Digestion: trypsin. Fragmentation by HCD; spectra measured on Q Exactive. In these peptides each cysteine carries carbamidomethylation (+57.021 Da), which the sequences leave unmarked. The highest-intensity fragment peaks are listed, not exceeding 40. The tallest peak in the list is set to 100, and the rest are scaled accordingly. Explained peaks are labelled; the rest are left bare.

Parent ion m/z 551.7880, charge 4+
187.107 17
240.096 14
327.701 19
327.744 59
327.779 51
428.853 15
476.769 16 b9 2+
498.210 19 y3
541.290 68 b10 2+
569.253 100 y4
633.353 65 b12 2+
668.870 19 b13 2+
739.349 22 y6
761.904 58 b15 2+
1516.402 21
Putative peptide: RLPLGGSRDEIAAEGIACYR (prob. 90%)
Modified residues: only the fixed ones
Molecular formula: C93H154N30O30S
Theoretical neutral mass: 2203.1168 Da
Precursor mass error: +2.8 ppm
Intensity explained: 65%
Backbone bonds with an ion: 8 of 19
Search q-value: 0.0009
Precursor neutral mass: 2203.123 Da
Order taken from the database: R1-D9, I11-A12, C18-R20